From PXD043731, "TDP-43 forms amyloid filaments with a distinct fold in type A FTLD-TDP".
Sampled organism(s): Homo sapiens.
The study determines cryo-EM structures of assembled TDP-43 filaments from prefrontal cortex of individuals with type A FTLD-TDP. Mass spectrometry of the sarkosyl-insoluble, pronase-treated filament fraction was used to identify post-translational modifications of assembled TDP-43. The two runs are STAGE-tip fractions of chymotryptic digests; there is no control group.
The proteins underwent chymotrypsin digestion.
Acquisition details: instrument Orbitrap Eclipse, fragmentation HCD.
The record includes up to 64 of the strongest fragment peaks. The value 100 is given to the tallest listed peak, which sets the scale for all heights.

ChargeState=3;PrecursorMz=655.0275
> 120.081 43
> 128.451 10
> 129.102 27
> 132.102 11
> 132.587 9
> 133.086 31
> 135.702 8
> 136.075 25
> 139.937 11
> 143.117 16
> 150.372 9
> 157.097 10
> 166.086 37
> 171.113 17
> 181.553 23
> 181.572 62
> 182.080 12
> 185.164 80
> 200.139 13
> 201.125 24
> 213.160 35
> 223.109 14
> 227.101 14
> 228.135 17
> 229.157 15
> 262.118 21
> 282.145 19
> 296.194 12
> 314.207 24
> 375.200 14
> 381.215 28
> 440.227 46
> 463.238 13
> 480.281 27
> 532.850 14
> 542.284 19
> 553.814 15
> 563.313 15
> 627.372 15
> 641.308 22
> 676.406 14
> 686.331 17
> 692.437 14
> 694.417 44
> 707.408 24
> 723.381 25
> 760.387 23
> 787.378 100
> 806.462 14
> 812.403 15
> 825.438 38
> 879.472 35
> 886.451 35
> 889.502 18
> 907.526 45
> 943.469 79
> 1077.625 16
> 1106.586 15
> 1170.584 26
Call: LVTPPSVVGGLGVTM(ox)VHGNL
Conf.: 99%
Theoretical neutral mass: 1962.0608 Da
Precursor error: -0.1 ppm
Source protein: Aquaporin-4 (AQP4, P55087)
Location: 135-154
Order not shown by the fragments: L1-V2, P4-V7, M15-V16, H17-N19
Annotation: 129.10 -> VG-CO internal | 132.10 -> y1+ | 143.12 -> GL-CO internal | 157.10 -> VG internal | 171.11 -> GL internal | 185.16 -> a2+ | 201.13 -> VT internal | 213.16 -> b2+ | 228.14 -> y2-H2O+ | 282.15 -> PPS internal | 296.19 -> b3-H2O+ | 314.21 -> b3+ | 381.22 -> PPSV internal | 440.23 -> y4+ | 463.24 -> y9-H2O++ | 480.28 -> PPSVV internal | 676.41 -> b7-H2O+ | 686.33 -> y6+ | 694.42 -> b7+ | 723.38 -> y7-CH4SO+ | 787.38 -> y7+ | 825.44 -> y17++ | 879.47 -> y9-CH4SO+ | 886.45 -> y8+ | 907.53 -> b10+ | 943.47 -> y9+ | 1077.63 -> b12+ | 1170.58 -> y12+